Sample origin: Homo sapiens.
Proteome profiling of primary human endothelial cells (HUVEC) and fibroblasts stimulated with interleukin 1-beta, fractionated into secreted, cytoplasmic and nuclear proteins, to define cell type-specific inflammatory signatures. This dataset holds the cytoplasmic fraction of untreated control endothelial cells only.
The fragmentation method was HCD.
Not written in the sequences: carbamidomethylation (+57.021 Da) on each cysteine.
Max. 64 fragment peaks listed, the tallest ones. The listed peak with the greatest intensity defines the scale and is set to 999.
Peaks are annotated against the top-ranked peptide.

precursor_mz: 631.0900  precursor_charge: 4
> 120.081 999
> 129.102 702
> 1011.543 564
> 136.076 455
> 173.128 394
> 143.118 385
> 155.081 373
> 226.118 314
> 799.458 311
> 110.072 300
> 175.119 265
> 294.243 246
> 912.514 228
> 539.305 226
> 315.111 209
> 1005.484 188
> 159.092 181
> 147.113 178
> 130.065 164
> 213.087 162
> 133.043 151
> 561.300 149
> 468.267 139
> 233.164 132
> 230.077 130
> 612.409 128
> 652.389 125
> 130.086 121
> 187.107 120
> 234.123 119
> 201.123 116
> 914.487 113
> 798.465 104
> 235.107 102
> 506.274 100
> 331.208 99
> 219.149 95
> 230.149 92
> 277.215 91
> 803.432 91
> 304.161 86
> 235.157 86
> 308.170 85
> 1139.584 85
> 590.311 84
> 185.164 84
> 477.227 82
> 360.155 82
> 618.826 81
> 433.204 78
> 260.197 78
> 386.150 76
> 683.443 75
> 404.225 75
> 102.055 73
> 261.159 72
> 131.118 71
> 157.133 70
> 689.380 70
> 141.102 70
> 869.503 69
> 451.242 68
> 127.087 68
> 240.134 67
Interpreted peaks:
  331.208 y3
  468.267 y4
  539.305 y5
  652.389 y6
  799.458 y7
  914.487 y8
  1011.543 y9
  506.274 y9++
  1139.584 y11
  618.826 y12++
  612.409 b6
  683.443 b7
  798.465 b8
  912.514 b9
  451.242 y4-NH3
  561.300 y11-H2O++
  226.118 internal PGA
  308.170 internal AHV
  315.111 internal CPG
  360.155 internal PDF
  386.150 internal CPGA
  110.072 imm(H)
  120.081 imm(F)
  133.043 imm(C(cam))
Peptide: KGTVLLADNVICPGAPDFLAHVRG selected as M+1
Match probability: 0.90
Modifications: only the fixed ones
Share of listed intensity explained: 44%
Bond coverage: 13 of 23
Protein: Catechol O-methyltransferase (COMT, P21964)
Taxon: Homo sapiens
Order not shown by the fragments: K1-L6, V10-C12, G14-A15, V22-G24